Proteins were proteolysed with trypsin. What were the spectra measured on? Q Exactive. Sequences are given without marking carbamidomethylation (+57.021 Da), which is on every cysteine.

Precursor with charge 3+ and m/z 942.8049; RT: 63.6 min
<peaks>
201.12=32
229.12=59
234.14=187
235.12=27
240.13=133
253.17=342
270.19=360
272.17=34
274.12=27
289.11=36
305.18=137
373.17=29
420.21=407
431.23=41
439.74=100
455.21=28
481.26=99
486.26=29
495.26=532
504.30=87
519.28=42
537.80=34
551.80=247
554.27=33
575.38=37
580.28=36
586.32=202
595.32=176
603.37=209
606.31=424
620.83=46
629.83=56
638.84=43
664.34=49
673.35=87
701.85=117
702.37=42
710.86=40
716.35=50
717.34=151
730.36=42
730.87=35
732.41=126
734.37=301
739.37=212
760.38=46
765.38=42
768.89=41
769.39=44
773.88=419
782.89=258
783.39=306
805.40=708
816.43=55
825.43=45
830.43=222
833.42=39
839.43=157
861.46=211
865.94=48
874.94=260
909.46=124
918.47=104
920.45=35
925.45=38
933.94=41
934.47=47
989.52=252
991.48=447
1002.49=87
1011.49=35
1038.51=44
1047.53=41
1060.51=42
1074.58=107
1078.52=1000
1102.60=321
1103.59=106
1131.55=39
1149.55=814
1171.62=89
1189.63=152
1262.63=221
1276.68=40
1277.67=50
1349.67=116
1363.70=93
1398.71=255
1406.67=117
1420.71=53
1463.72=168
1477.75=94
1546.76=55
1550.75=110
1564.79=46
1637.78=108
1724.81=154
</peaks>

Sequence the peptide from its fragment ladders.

Since the precursor at m/z 942.8049 has charge 3+, its neutral mass is 2825.393 Da.

Start at 19.018 (water plus a proton) and follow the y series from the C-terminus:
y2 234.14: +215.12 = possibly K + S
y3 305.18: +71.04 = A
y4 420.21: +115.03 = D
y5 519.28: +99.07 = V
y6 606.31: +87.03 = S
y7 734.37: +128.06 = Q
y8 805.40: +71.03 = A
y9 991.48: +186.08 = W
y10 1078.52: +87.04 = S
y11 1149.55: +71.03 = A
y12 1262.63: +113.08 = L/I
y13 1349.67: +87.04 = S
y14 1406.67: +57.00 = G
Mass difference, last y ion to MH+: 1419.73 = a gap (residues unknown)

With a proton (1.007) as the starting point, the b ladder from the N-terminus reads:
b2 270.19: +269.18 = possibly L/I + R
b4 504.30: +234.11 = possibly A + Y, or F + S, or H + P
b5 603.37: +99.07 = V
b6 732.41: +129.04 = E
b7 861.46: +129.05 = E
b8 989.52: +128.06 = Q
b9 1102.60: +113.08 = L/I
b10 1189.63: +87.03 = S
b11 1276.68: +87.05 = S
b12 1363.70: +87.02 = S
b13 1420.71: +57.01 = G
b14 1477.75: +57.04 = G

So far the sequence reads [gap 269.18][gap 234.11]VEEQLSSSGGSLASWAQSVDA[gap 215.12], with masses in place of the unread parts. L = Leu or Ile.

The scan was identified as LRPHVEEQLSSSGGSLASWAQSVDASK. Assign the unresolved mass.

LR accounts for the 269.18 gap (calc. 269.185).
PH accounts for the 234.11 gap (calc. 234.112).
SK accounts for the 215.12 gap (calc. 215.127).
Calculated mass 2825.394 Da; observed 2825.393 Da.

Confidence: 99%
Assigned peaks: 201.12 [LS internal], 229.12 [VE internal], 234.14 [y2+], 235.12 [PH internal], 253.17 [b2-NH3+], 270.19 [b2+], 274.12 [SW internal], 289.11 [SSGG internal], 305.18 [y3+], 373.17 [SVDA internal], 420.21 [y4+], 431.23 [b7++], 486.26 [b8-H2O++], 495.26 [b8++], 504.30 [b4+], 519.28 [y5+], 551.80 [b9++], 575.38 [a5+], 586.32 [b10-H2O++], 595.32 [b10++], 603.37 [b5+], 606.31 [y6+], 629.83 [b11-H2O++], 638.84 [b11++], 673.35 [b12-H2O++], 701.85 [b13-H2O++], 710.86 [b13++], 716.35 [y7-H2O+], 717.34 [y7-NH3+], 730.87 [b14-NH3++], 732.41 [b6+], 734.37 [y7+], 739.37 [b14++], 773.88 [b15-H2O++], 782.89 [b15++], 783.39 [b15++ M+1], 805.40 [y8+], 830.43 [b16-H2O++], 839.43 [b16++], 861.46 [b7+], 865.94 [b17-H2O++], 874.94 [b17++], 909.46 [b18-H2O++], 918.47 [b18++], 989.52 [b8+], 991.48 [y9+], 1002.49 [b19-H2O++], 1038.51 [b20-NH3++], 1060.51 [y10-H2O+], 1078.52 [y10+], 1102.60 [b9+], 1131.55 [y11-H2O+], 1149.55 [y11+], 1171.62 [b10-H2O+], 1189.63 [b10+], 1262.63 [y12+], 1276.68 [b11+], 1277.67 [b11+ M+1], 1349.67 [y13+], 1363.70 [b12+], 1406.67 [y14+], 1420.71 [b13+], 1463.72 [y15+], 1477.75 [b14+], 1546.76 [b15-H2O+], 1550.75 [y16+], 1637.78 [y17+], 1724.81 [y18+]